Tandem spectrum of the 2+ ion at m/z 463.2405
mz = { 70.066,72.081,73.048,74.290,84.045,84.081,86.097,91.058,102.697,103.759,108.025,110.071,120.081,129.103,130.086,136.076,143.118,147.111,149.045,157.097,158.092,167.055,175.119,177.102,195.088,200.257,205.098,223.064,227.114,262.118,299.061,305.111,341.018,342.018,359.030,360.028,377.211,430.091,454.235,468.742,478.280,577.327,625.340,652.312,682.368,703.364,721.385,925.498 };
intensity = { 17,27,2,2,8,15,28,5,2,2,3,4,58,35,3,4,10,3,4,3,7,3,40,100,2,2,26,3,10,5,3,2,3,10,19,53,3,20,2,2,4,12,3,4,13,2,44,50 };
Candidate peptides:
1. GFGSLSTTR, probability 95%
Error: -0.1 ppm
Bond coverage: 5 of 8
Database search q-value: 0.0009
Residues whose order the peaks leave open: G1-F2, L5-S6
Ions assigned: immonium L/I 86.097 | immonium F 120.081 | y1-NH3 158.092 | y1 175.119 | a2 177.102 | b2 205.098 | b3 262.118 | y3 377.211 | prec-H2O^2 454.235 | y5 577.327 | y7-H2O 703.364 | y7 721.385

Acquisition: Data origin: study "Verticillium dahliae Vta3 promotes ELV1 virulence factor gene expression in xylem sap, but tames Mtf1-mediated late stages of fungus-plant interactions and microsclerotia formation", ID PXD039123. Sample source (organism): Verticillium dahliae JR2. Recorded for this sample: strain: JR2; material: mycelium; medium: potato dextrose medium; time: 5 days growth; extract: GFP-Trap pull-down eluate. Proteins were cut into peptides with trypsin. The peptides were measured on Q Exactive HF. Charge deconvolution was applied to those fragments whose charge was readable.